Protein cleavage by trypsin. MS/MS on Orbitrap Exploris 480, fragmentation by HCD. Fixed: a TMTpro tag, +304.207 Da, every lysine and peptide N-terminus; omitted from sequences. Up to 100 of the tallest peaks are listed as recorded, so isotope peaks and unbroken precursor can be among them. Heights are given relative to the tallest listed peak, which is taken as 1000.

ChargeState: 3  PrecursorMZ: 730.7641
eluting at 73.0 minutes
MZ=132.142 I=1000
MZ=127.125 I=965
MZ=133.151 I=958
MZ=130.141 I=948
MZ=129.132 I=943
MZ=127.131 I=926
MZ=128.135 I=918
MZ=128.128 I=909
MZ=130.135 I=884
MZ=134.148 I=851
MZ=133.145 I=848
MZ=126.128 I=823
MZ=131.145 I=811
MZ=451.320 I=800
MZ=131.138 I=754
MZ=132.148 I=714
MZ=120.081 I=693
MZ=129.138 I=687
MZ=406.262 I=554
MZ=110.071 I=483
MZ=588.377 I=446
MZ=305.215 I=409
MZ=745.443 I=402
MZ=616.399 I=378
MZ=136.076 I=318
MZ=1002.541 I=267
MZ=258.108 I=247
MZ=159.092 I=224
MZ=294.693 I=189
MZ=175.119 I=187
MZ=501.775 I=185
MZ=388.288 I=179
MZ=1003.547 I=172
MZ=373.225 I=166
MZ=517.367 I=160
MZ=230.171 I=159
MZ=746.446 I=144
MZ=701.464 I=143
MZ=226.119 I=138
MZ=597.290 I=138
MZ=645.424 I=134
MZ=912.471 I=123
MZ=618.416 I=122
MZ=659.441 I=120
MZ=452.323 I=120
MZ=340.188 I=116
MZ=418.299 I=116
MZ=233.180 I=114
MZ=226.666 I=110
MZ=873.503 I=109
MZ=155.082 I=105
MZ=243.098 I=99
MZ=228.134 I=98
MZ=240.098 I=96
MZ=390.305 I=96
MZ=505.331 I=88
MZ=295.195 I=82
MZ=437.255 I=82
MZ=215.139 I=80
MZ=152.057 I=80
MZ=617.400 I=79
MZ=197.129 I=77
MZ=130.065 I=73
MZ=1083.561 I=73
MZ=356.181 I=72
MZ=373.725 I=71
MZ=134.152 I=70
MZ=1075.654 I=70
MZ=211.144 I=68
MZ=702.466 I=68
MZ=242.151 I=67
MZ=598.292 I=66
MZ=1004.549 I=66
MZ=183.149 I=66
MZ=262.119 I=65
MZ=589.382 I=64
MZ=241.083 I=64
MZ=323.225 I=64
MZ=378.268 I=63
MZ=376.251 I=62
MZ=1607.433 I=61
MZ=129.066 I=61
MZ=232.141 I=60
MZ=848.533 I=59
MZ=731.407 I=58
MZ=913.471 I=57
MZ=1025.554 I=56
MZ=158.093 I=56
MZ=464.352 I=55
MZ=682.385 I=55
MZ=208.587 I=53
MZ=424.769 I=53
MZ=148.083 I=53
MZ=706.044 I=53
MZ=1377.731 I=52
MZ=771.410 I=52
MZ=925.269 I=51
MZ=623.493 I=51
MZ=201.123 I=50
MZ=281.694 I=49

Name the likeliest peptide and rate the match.
TPLEQEIFNLLHK
Certainty: firm

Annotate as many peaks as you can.
- immonium H, 110.07
- immonium F, 120.08
- tag reporter, 126.13
- tag reporter, 127.13
- tag reporter, 127.13
- tag reporter, 128.13
- tag reporter, 128.14
- tag reporter, 129.13
- tag reporter, 129.14
- tag reporter, 130.14
- tag reporter, 130.14
- tag reporter, 131.14
- tag reporter, 131.15
- tag reporter, 132.14
- tag reporter, 132.15
- tag reporter, 133.15
- tag reporter, 133.15
- tag reporter, 134.15
- tag reporter, 134.15
- int PL-CO, 183.15
- int PL, 211.14
- int NL, 228.13
- int EQ-H2O, 240.10
- int EQ, 258.11
- int FN, 262.12
- y2 2+, 294.69
- y2 2+ 13C, 295.20
- whole tag, 305.22
- int PLE, 340.19
- a1, 378.27
- b1, 406.26
- y1, 451.32
- y1 13C, 452.32
- y2, 588.38
- y2 13C, 589.38
- int PLEQE, 597.29
- int PLEQE 13C, 598.29
- b3, 616.40
- b3 13C, 617.40
- y3, 701.46
- y3 13C, 702.47
- b4, 745.44
- b4 13C, 746.45
- b5, 873.50
- b6, 1002.54
- b6 13C, 1003.55
- b6 13C2, 1004.55
- y6, 1075.65

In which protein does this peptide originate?
U3 small nucleolar RNA-associated protein 14 homolog A (UTP14A, Q9BVJ6), residues 182 to 194 (other genes whose proteins hold it: 1).